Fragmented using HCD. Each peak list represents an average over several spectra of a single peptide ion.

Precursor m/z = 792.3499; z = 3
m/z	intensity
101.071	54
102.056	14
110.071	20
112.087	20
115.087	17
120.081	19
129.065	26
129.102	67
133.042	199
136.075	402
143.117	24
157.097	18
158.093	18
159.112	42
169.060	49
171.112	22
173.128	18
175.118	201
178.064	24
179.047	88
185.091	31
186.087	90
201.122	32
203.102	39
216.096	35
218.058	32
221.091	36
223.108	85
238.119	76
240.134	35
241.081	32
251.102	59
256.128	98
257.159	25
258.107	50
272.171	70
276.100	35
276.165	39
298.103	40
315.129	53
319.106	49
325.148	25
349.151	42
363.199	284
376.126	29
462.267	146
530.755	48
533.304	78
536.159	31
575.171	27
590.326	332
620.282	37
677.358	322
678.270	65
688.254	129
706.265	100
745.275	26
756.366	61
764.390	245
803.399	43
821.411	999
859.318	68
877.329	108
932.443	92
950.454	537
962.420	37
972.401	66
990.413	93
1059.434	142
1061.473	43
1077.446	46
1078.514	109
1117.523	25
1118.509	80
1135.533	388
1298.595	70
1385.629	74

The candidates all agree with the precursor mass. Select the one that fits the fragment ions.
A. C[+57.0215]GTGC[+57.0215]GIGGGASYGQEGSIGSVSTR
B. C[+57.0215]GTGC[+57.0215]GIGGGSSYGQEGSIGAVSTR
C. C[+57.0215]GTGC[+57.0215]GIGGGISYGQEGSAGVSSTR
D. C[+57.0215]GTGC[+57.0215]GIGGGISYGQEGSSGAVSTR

Best fit: D

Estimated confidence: 99%
Fragment matches: 175.118 y(1), 276.165 y(2), 363.199 y(3), 462.267 y(4), 533.304 y(5), 590.326 y(6), 677.358 y(7), 764.390 y(8), 821.411 y(9), 950.454 y(10), 1078.514 y(11), 1135.533 y(12), 1298.595 y(13), 1385.629 y(14), 218.058 b(2), 319.106 b(3), 376.126 b(4), 536.159 b(5), 706.265 b(7), 877.329 b(10), 990.413 b(11), 1077.446 b(12), 158.093 y(1)-NH3, 803.399 y(9)-H2O, 932.443 y(10)-H2O, 530.755 y(11)-H2O²⁺, 1117.523 y(12)-H2O, 1118.509 y(12)-NH3, 575.171 b(6)-H2O, 688.254 b(7)-H2O, 745.275 b(8)-H2O, 859.318 b(10)-H2O, 972.401 b(11)-H2O, 1059.434 b(12)-H2O, 133.042 a(1), 678.270 a(7), 962.420 a(11), 129.065 internal-GA, 143.117 internal-GI-CO, 171.112 internal-GI, 173.128 internal-IS-CO, 186.087 internal-GQ, 201.122 internal-IS, 216.096 internal-GTG, 221.091 internal-YG, 223.108 internal-SY-CO, 251.102 internal-SY, 258.107 internal-QE, 315.129 internal-GQE, 349.151 internal-YGQ, 101.071 imm(Q), 102.056 imm(E), 112.087 imm(R-NH3), 136.075 imm(Y)